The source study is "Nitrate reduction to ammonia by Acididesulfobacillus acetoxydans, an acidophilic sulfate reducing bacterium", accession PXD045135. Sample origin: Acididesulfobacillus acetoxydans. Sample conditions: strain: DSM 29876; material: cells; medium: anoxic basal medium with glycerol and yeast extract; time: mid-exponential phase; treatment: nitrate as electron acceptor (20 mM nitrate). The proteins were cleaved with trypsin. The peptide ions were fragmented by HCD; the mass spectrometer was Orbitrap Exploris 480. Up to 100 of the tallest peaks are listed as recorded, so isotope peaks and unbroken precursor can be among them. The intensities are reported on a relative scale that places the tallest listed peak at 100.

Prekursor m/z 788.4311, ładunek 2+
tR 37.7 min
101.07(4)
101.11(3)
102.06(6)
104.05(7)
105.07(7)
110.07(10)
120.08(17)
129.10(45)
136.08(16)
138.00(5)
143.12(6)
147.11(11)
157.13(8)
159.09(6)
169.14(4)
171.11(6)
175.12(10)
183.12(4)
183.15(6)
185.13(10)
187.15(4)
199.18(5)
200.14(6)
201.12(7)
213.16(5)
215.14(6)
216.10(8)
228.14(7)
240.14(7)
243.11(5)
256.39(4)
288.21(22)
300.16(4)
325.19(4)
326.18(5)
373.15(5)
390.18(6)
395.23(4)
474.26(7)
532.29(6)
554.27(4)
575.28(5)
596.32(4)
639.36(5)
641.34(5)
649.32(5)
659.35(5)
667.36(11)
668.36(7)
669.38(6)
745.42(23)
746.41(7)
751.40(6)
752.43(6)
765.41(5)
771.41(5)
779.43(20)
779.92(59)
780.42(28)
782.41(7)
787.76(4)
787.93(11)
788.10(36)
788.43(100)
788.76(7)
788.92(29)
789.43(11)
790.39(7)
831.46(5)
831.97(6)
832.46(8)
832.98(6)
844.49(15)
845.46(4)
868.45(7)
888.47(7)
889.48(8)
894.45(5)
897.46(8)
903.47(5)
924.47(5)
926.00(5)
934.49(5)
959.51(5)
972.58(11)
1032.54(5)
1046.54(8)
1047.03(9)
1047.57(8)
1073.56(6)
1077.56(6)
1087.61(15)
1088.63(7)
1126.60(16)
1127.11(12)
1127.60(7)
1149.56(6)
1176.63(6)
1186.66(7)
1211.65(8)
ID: QNFVDKVGELLTGR
Match confidence: high
Matched intensity: 37%; Bond coverage: 8 of 13; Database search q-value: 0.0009; From protein: Signal recognition particle receptor FtsY (ftsY, A0A8S0X0R1); Organism: Acididesulfobacillus acetoxydans; Order not shown by the fragments: Q1-N2, E9-G13
Assignments: a1 (101.07); immonium K (101.11); immonium E (102.06); immonium F (120.08); y1 (175.12); b2 (243.11); internal-GEL (300.16); b3-NH3 (373.15); b3 (390.18); y12++ (667.36); y7 (745.42); precursor-H2O++ (779.43); precursor-NH3++ (779.92); precursor-NH3++ 13C (780.42); precursor++ (788.43); y8 (844.49); b8 (888.47); y9 (972.58); y10 (1087.61); y10 13C (1088.63); y11 (1186.66)